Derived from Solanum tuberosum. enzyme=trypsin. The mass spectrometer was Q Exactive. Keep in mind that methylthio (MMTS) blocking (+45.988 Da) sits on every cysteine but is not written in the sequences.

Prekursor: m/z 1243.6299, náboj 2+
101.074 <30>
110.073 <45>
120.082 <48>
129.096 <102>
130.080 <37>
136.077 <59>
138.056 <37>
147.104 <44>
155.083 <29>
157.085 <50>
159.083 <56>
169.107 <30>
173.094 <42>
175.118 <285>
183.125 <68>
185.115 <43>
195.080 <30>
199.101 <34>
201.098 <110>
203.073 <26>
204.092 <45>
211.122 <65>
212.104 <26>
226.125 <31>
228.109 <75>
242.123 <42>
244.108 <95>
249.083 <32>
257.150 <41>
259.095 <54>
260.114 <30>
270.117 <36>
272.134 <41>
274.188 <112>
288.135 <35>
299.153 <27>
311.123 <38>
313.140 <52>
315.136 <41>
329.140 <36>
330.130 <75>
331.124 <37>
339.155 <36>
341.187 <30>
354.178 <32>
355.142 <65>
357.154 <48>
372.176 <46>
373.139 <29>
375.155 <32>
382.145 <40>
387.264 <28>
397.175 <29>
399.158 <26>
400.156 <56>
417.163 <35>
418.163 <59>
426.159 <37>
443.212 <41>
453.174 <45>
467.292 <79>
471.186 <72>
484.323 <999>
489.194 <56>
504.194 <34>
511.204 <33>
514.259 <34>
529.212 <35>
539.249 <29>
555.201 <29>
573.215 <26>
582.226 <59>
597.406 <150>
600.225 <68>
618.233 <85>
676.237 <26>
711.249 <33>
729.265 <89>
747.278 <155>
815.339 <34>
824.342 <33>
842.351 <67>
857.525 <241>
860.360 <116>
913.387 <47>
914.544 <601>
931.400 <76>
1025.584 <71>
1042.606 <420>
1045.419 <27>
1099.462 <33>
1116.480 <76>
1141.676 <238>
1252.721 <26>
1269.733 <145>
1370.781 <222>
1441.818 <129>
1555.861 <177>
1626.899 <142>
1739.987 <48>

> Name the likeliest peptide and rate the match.
#1 AGDSSAEELANATQVQGPYLPIVR | 99%

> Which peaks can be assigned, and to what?
- 175.12: y1
- 274.19: y2
- 484.32: y4
- 597.41: y5
- 857.53: y7
- 914.54: y8
- 1042.61: y9
- 1141.68: y10
- 1269.73: y11
- 1370.78: y12
- 1441.82: y13
- 1555.86: y14
- 1626.90: y15
- 1739.99: y16
- 331.12: b4
- 418.16: b5
- 489.19: b6
- 618.23: b7
- 747.28: b8
- 860.36: b9
- 931.40: b10
- 1116.48: b12
- 467.29: y4-NH3
- 1025.58: y9-NH3
- 1252.72: y11-NH3
- 471.19: b6-H2O
- 600.23: b7-H2O
- 729.27: b8-H2O
- 842.35: b9-H2O
- 913.39: b10-H2O
- 1099.46: b12-NH3
- 155.08: int. GP
- 173.09: int. AT
- 259.10: int. EE
- 330.13: int. AEE
- 372.18: int. EEL
- 417.16: int. SAEE
- 443.21: int. AEEL
- 136.08: immonium Y